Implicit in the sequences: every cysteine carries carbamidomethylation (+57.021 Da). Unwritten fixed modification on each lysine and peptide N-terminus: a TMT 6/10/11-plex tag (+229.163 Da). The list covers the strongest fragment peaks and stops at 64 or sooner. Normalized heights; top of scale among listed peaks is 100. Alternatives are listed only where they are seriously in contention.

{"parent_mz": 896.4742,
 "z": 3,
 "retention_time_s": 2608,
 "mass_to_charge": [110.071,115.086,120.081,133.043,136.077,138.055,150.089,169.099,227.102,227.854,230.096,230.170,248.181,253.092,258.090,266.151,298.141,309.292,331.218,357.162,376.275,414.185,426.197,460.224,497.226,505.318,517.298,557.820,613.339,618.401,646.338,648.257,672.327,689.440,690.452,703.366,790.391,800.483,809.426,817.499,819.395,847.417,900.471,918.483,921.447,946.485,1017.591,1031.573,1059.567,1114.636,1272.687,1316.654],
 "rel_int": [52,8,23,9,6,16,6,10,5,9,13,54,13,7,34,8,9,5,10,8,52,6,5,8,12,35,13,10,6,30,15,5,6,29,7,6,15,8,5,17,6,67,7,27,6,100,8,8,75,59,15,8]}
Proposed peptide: TWEGSGVLPCVGTPAEQALEK - very strong, 99%
PTMs: only the fixed ones | Precursor mass error: -1.3 ppm | Share of listed intensity explained: 76% | Backbone bonds with an ion: 17 of 20 | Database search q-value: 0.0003 | Taxon: Homo sapiens | Cleavage: one end was not made by the enzyme
Peak identities:
| m/z | ion |
|---|---|
| 133.04 | imm(C(cam)) |
| 169.10 | internal PA |
| 230.10 | internal PC-CO |
| 230.17 | tag ion |
| 258.09 | internal PC |
| 298.14 | internal PAE |
| 331.22 | b1 |
| 357.16 | internal PCV |
| 376.28 | y1 |
| 426.20 | internal PAEQ |
| 505.32 | y2 |
| 517.30 | b2 |
| 557.82 | y8²⁺ |
| 618.40 | y3 |
| 646.34 | b3 |
| 689.44 | y4 |
| 703.37 | b4 |
| 790.39 | b5 |
| 800.48 | y5-NH3 |
| 817.50 | y5 |
| 847.42 | b6 |
| 918.48 | a7 |
| 946.49 | b7 |
| 1017.59 | y7 |
| 1031.57 | a8 |
| 1059.57 | b8 |
| 1114.64 | y8 |
| 1272.69 | y10 |
| 1316.65 | b10 |

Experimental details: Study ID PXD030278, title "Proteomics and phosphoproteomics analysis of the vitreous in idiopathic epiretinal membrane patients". Source species: Homo sapiens. Conditions of this sample: material: vitreous humor. Protease: trypsin. These are HCD spectra acquired on Orbitrap Exploris 480.